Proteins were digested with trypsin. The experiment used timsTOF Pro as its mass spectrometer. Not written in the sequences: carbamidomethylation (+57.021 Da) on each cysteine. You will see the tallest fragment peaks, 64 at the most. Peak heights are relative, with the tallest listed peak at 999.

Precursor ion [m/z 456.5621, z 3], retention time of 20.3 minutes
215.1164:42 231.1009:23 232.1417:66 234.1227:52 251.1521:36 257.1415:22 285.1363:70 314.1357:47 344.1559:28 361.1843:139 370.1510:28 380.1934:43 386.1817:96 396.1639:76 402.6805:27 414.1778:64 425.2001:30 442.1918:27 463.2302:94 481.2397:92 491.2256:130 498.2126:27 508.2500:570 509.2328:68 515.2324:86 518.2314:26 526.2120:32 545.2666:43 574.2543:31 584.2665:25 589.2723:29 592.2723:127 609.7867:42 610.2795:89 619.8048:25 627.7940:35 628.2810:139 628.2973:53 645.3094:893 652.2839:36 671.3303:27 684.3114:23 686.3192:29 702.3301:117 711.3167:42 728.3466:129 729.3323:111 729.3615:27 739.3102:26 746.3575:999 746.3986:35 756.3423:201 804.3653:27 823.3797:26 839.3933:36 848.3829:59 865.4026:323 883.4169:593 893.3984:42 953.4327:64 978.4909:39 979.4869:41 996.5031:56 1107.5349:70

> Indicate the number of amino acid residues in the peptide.
Number of residues: 11.

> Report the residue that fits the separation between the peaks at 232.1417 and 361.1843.
They sit 129.0426 apart, and that matches glutamate (E) (residue mass 129.0426).

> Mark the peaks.
* 232.1417 = y2 +GR
* 361.1843 = y3 +E
* 508.2500 = y4 +F
* 645.3094 = y5 +H
* 746.3575 = y6 +T
* 883.4169 = y7 +H
* 996.5031 = y8 +I
* 627.7940 = y10^2+ +EE
* 215.1164 = y2-17
* 344.1559 = y3-17
* 491.2256 = y4-17
* 628.2810 = y5-17
* 728.3466 = y6-18
* 729.3323 = y6-17
* 865.4026 = y7-18
* 978.4909 = y8-18
* 979.4869 = y8-17
* 1107.5349 = y9-18
* 251.1521 = IH internal
* 257.1415 = HF-28 internal
* 285.1363 = HF internal
* 380.1934 = EIH internal
* 386.1817 = THF internal
* 396.1639 = HFE-18 internal
* 414.1778 = HFE internal
* 481.2397 = EIHT internal
* 509.2328 = EEIH internal
* 628.2973 = y10^2+ M+1

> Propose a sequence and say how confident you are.
1. IEEIHTHFEGR	99%

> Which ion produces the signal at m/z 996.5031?
The peak at m/z 996.5031 belongs to y8, i.e. the last 8 residues (IHTHFEGR), charge 1+.

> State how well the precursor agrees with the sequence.
The error is +1.1 ppm relative to the theoretical m/z of 456.5616.

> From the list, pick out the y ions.
y2, y3, y4, y5, y6, y7, y8 and y10.